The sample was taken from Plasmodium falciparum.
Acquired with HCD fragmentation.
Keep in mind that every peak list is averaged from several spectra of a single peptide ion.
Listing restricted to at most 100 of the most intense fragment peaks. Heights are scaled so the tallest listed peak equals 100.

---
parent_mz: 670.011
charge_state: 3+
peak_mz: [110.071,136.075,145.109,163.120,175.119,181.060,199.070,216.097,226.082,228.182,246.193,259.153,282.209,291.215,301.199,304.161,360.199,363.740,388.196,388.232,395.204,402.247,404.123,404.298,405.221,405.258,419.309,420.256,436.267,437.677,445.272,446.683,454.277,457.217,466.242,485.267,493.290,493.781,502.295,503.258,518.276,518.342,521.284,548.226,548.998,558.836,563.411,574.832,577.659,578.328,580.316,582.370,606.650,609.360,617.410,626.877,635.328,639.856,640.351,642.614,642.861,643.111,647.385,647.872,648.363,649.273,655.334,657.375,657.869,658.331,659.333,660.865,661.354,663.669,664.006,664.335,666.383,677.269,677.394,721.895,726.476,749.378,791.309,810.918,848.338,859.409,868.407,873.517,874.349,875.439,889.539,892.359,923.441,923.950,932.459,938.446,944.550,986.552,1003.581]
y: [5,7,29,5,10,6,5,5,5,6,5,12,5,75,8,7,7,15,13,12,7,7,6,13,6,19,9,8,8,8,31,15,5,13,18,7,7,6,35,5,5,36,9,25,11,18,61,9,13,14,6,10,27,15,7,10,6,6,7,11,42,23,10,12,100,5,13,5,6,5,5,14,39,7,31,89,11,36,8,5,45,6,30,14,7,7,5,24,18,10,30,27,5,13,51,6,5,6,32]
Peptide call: (+144.10)-NEC(+57.02)ENTLNYYK(+144.10)K(+144.10)
Est. probability: 0.99
PTMs: an iTRAQ 4-plex tag on the N-terminus, carbamidomethylation on C3, an iTRAQ 4-plex tag on K11 and an iTRAQ 4-plex tag on K12
Theoretical neutral mass: 2007.0097 Da
Share of listed intensity explained: 49%
Bonds covered: 11 of 11
Order not shown by the fragments: none
What each peak is: 291.215: y1+ | 563.411: y2+ | 282.209: y2++ | 726.476: y3+ | 363.740: y3++ | 889.539: y4+ | 445.272: y4++ | 1003.581: y5+ | 502.295: y5++ | 558.836: y6++ | 609.360: y7++ | 666.383: y8++ | 810.918: y10++ | 875.439: y11++ | 259.153: b1+ | 388.196: b2+ | 548.226: b3+ | 677.269: b4+ | 791.309: b5+ | 892.359: b6+ | 859.409: b11++ | 986.552: y5-NH3+ | 493.781: y5-NH3++ | 657.375: y8-H2O++ | 657.869: y8-NH3++ | 721.895: y9-H2O++ | 874.349: b6-H2O+ | 360.199: a2+ | 649.273: a4+ | 664.006: p-H2O+++ | 664.335: p-NH3+++ | 216.097: int(NT) | 404.123: int(C(+57.02)EN) | 436.267: int(YK(+144.10)) | 136.075: immonium Y | 145.109: tag ion